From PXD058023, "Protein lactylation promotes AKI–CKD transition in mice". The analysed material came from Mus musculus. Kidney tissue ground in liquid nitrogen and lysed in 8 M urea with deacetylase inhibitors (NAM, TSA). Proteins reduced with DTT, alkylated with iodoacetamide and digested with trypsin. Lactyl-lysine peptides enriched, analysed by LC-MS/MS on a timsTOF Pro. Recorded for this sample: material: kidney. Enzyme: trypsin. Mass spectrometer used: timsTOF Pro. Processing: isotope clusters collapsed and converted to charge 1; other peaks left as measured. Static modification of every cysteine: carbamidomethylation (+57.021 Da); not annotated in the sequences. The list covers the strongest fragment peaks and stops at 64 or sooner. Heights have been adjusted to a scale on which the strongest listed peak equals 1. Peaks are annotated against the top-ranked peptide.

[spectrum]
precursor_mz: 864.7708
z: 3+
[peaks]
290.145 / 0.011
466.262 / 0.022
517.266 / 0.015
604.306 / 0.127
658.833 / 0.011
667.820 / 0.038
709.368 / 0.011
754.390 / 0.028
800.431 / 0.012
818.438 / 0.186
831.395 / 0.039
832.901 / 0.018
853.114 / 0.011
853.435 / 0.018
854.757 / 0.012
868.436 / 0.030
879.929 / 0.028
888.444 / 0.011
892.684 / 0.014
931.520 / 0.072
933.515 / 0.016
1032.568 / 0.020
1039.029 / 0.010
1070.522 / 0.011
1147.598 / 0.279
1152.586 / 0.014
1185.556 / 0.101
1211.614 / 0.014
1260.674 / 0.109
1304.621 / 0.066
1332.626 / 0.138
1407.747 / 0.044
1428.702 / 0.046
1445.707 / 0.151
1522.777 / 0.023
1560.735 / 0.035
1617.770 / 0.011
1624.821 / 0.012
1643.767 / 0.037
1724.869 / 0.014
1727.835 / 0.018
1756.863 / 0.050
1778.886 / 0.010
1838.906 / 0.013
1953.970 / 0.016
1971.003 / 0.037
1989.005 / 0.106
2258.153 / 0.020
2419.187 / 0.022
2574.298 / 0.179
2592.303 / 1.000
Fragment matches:
y2 290.145
y7^2 466.262
y5 604.306
b6 754.390
y6-H2O 800.431
y6 818.438
b14^2 831.395
b7 868.436
y7 931.520
y8 1032.568
b9 1070.522
y9 1147.598
b10 1185.556
y10 1260.674
a11 1304.621
b11 1332.626
y11 1407.747
b12 1445.707
y12 1522.777
b13 1560.735
b14-H2O 1643.767
y14 1724.869
b15-H2O 1756.863
y15 1838.906
b16-H2O 1971.003
b16 1989.005
parent 2592.303
Top hit: LNEHFLNTTDFLDTIK[hydroxyisobutyryl]SNLDR, 90%
Modifications: hydroxyisobutyrylation on K16; Elemental formula: C114H178N30O39; Calculated monoisotopic mass: 2591.2867 Da; Error: +1.5 ppm; Intensity explained: 83%; Cleavages seen: 11 of 20; Measured neutral mass: 2591.291 Da; Residues whose order the peaks leave open: L1-L6, S17-L19, D20-R21